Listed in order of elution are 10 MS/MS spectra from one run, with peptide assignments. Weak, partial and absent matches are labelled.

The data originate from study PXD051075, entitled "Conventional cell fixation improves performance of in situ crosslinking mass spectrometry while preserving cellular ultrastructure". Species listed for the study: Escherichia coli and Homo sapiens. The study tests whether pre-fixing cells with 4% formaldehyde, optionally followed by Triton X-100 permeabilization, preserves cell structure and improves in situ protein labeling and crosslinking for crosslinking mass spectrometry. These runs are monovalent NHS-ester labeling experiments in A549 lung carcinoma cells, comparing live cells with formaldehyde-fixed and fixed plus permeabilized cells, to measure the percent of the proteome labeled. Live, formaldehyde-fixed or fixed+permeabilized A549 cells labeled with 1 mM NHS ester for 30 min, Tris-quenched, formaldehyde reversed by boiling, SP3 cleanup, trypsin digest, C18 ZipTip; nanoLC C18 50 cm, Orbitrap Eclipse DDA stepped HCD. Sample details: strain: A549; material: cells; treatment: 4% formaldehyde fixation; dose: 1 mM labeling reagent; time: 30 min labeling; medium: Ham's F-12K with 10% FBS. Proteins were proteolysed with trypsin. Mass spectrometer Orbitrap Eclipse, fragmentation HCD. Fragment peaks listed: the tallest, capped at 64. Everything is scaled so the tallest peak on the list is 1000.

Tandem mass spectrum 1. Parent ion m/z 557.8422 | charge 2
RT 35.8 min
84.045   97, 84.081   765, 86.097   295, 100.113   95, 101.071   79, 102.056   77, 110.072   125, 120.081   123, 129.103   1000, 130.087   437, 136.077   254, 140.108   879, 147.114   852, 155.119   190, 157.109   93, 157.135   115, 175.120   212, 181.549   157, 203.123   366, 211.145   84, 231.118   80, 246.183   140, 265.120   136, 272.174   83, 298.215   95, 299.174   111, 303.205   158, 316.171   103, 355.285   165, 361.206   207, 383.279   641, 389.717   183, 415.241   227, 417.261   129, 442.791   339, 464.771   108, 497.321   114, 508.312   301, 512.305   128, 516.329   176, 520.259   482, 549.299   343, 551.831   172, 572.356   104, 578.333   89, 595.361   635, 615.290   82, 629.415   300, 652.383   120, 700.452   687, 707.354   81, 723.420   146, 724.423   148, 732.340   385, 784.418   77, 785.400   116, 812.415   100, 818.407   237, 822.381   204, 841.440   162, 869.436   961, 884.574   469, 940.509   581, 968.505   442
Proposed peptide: VMK[+56.0262]ALVNRK
Probability correct: 0.90
Chemical formula: C49H91N15O12S
Calculated mass: 1113.6692 Da
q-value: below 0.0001
Ions assigned: y1-H2O 129.10, y1 147.11, imm. K-NH3 84.08, y6 700.45, y7 884.57, y1-NH3 130.09, a2 203.12, y7++ 442.79, y8++ 508.31, y5 629.42, imm. L/I 86.10, b3 415.24, y4 516.33, y3 417.26, b2 231.12

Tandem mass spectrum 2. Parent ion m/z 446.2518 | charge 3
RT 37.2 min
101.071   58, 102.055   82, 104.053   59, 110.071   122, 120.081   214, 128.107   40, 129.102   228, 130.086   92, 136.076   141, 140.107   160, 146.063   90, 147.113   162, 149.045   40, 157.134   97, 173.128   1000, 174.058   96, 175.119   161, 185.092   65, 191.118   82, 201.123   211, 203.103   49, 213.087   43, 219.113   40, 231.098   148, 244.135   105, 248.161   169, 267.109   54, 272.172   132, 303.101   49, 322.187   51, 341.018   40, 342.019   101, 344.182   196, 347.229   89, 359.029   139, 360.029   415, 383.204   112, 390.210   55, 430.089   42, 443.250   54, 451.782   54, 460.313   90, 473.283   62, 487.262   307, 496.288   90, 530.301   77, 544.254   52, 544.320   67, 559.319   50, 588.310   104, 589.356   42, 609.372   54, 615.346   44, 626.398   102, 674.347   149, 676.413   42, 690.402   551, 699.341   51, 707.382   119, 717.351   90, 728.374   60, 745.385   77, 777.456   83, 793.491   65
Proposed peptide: RPEILK[+56.0262]HEMK
Probability correct: 0.40
Ions assigned: y1-H2O 129.10, y1 147.11, imm. H 110.07, b3 383.20, y1-NH3 130.09, b4 496.29, imm. E 102.06, b8++ 530.30, b6 793.49, y5 728.37, imm. M 104.05, b5 609.37, y4 544.25

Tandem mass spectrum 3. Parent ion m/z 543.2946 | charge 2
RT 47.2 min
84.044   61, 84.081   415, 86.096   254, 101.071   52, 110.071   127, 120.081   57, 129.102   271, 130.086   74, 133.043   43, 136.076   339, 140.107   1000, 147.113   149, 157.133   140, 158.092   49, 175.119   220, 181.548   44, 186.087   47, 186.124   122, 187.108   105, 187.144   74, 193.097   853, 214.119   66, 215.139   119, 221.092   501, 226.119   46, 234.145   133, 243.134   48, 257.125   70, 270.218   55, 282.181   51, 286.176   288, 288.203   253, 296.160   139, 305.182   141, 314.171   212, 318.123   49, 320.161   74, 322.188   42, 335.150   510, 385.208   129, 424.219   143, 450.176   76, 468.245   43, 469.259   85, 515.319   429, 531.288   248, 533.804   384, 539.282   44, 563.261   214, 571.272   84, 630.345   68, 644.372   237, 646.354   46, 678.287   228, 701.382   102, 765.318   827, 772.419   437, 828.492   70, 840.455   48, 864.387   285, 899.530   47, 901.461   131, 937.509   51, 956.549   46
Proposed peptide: K[+56.0262]EAADPLASK
Probability correct: 0.90
Chemical formula: C47H80N12O17
Calculated mass: 1084.5764 Da
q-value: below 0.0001
Ions assigned: y8 772.42, y5 515.32, imm. K-NH3 84.08, a2 286.18, y1-H2O 129.10, imm. L/I 86.10, b2 314.17, y1 147.11, y3 305.18, a1 157.13, b2-H2O 296.16, y2 234.15, y9 901.46, b3 385.21, y7 701.38, b5 571.27, y1-NH3 130.09, y6 630.35, imm. E-H2O 84.04, internal PLA 282.18

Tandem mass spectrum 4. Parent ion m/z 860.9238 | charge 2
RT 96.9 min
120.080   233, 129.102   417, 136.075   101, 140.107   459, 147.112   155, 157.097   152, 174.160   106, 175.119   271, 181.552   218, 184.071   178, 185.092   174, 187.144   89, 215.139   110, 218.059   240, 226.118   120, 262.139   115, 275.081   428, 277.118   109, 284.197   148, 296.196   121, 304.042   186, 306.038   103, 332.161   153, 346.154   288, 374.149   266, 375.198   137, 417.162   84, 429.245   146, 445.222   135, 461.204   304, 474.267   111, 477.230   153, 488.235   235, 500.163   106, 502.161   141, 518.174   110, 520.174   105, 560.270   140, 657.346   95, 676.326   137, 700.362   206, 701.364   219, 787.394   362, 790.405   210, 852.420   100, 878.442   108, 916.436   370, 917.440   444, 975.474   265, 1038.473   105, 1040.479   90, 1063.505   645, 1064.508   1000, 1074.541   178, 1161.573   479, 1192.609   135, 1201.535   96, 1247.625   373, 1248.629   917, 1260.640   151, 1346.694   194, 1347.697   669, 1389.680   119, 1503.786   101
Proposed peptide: SPFEVSVDK[+56.0262]AQGDASK
Probability correct: 0.90
Chemical formula: C74H117N19O28
Calculated mass: 1719.8315 Da
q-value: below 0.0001
Ions assigned: y11 1161.57, y1-H2O 129.10, b4 461.20, y9 975.47, y9++ 488.24, imm. F 120.08, y10 1074.54, b2 185.09, y1 147.11, y5 477.23, b3 332.16, a2 157.10, y12 1260.64, b5 560.27, y7 676.33, y13 1389.68

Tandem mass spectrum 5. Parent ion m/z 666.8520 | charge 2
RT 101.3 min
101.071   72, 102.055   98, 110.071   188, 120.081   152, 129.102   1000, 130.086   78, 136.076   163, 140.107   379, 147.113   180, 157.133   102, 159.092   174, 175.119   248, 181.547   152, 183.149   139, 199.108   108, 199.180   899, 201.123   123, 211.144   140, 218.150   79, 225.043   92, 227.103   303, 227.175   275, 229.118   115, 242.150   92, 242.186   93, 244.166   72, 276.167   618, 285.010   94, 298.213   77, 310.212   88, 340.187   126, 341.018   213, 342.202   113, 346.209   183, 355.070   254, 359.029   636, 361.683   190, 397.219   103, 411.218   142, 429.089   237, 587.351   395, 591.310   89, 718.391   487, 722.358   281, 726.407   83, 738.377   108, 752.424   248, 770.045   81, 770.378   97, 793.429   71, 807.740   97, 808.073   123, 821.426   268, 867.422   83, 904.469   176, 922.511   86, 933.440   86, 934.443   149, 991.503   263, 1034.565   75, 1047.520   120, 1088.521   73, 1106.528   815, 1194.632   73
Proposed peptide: LIDSWMGK[+56.0262]GAAK
Probability correct: 0.90
Chemical formula: C60H97N15O17S
Calculated mass: 1331.6908 Da
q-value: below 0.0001
Ions assigned: y1-H2O 129.10, a2 199.18, y10 1106.53, y7 718.39, y6 587.35, b2 227.18, y9 991.50, y4 346.21, y1 147.11, y8 904.47, imm. W 159.09, y2-NH3 201.12, b3 342.20, y2 218.15, y1-NH3 130.09, y10-H2O 1088.52

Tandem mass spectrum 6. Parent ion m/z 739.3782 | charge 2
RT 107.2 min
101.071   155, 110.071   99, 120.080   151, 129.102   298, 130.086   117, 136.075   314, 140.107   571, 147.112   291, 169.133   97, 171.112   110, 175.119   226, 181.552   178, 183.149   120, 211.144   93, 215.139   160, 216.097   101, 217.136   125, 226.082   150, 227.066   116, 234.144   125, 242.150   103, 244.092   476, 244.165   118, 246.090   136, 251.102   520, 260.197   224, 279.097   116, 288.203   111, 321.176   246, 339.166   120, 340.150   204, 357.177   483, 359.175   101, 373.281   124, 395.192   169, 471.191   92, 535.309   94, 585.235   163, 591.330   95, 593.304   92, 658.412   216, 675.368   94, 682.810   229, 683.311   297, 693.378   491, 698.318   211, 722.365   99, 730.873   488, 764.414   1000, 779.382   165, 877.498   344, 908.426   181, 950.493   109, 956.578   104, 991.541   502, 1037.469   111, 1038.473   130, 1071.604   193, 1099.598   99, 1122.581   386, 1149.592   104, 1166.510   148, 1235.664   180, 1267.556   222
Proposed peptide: DYQDNK[+56.0262]ADVILK
Probability correct: 0.75
Ions assigned: a2 251.10, precursor-NH3++ 730.87, imm. Y 136.08, y1-H2O 129.10, y1 147.11, y2 260.20, y6 658.41, y9 1071.60, imm. Q 101.07, y3 373.28, y1-NH3 130.09, b2 279.10, y8 956.58, y10-H2O++ 591.33

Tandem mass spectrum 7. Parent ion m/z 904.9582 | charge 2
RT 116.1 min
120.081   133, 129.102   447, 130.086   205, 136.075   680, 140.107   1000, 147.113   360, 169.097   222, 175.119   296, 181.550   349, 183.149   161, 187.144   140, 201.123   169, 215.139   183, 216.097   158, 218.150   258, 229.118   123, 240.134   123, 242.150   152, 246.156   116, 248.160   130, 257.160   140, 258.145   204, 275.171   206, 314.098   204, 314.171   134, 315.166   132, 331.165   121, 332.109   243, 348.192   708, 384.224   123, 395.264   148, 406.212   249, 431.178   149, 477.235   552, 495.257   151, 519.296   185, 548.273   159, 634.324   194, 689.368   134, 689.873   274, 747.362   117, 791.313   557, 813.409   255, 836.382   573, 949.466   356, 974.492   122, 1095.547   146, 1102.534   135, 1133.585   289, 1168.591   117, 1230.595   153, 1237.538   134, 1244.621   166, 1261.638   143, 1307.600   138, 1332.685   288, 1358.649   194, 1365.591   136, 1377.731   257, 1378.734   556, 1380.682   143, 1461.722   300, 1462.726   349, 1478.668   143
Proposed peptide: YK[+56.0262]EAQK[+56.0262]ISDDLMQK
Probability correct: 0.90
Chemical formula: C79H129N19O27S
Calculated mass: 1807.9026 Da
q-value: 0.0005
Ions assigned: b2 348.19, imm. Y 136.08, y7 836.38, b3 477.24, y1-H2O 129.10, y1 147.11, y8 949.47, y12 isotope 1462.73, y12 1461.72, y9 1133.59, y11 1332.69, y3 406.21, y2 275.17, y1-NH3 130.09, y2-NH3 258.15, y5 634.32, y4 519.30, y10-NH3 1244.62, b4 548.27, internal ISDD 431.18, y10 1261.64, y2-H2O 257.16, internal AQK[+56.0262] 384.22, b2-NH3 331.17

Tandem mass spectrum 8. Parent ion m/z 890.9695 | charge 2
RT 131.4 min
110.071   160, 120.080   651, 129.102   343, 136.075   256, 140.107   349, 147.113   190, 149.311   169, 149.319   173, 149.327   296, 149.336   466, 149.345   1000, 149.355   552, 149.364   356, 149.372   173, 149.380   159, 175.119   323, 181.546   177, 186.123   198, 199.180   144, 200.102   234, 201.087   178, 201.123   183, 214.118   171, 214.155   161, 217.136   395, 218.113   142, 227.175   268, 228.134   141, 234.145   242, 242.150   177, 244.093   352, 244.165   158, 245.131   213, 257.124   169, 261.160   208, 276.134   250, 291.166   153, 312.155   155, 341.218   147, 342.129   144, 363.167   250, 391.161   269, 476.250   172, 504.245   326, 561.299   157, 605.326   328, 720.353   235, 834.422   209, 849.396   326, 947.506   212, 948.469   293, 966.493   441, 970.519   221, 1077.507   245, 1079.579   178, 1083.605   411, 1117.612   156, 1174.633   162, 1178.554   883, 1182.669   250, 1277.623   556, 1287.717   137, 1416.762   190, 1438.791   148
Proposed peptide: NVNAGGHK[+56.0262]LGLGLEFQA
Probability correct: 0.40
Ions assigned: imm. F 120.08, y2-H2O 200.10, b9 947.51, b8 834.42, a2 186.12, b14 1416.76, y2-NH3 201.09, b2 214.12, b12 1174.63, imm. H 110.07, b11 1117.61, y2 218.11, b13 1287.72

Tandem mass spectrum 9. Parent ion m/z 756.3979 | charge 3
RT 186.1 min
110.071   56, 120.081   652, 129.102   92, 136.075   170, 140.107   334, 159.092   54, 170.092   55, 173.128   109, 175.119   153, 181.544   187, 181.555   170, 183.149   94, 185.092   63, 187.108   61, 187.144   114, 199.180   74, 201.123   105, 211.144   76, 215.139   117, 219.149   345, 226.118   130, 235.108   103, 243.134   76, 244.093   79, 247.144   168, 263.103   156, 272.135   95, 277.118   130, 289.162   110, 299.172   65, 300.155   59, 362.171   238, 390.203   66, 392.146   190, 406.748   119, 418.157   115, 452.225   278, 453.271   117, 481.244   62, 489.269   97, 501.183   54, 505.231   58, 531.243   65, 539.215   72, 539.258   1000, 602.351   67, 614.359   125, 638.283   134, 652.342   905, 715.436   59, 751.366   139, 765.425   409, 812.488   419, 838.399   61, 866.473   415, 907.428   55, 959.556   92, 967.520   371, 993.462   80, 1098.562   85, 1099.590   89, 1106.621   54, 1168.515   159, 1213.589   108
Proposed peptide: ATAFNEQVDK[+56.0262]FFPLIEVNK isolated at M+1
Probability correct: 0.40
Ions assigned: imm. F 120.08, y7 812.49, b3-H2O 226.12, y7++ 406.75, y4 489.27, y8 959.56, y1-H2O 129.10, y5 602.35, y6 715.44, y9 1106.62

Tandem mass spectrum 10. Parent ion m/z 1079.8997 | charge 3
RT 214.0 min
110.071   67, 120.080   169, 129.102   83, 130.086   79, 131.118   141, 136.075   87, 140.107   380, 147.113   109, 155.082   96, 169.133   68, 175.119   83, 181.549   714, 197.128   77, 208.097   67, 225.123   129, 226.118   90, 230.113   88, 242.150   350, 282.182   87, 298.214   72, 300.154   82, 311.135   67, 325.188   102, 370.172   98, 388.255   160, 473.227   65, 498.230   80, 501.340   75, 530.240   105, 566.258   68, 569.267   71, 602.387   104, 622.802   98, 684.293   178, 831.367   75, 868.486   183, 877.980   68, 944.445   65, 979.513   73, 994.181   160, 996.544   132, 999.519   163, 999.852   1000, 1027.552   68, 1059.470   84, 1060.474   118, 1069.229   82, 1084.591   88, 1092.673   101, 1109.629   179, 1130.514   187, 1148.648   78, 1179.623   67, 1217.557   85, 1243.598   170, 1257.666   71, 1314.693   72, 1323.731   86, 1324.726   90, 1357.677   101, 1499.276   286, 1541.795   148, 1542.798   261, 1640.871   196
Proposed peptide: IQPGSQQADFLDALIVSMDVIQHETIGK[+56.0262]K
Probability correct: 0.40
Ions assigned: b2 242.15, y13 isotope 1542.80, y14 1640.87, y7 868.49, y9 1109.63, imm. F 120.08, y27+++ 999.52, y3 388.26, y13 1541.80, y8 996.54, b2-NH3 225.12, y1 147.11, y5 602.39, internal QPGS 370.17, y11 isotope 1324.73, y11 1323.73, y1-H2O 129.10, internal LDA 300.15, internal PGSQQ 498.23, y1-NH3 130.09, y4 501.34, y8-NH3 979.51, internal ALI 298.21, internal PGSQQA 569.27, imm. H 110.07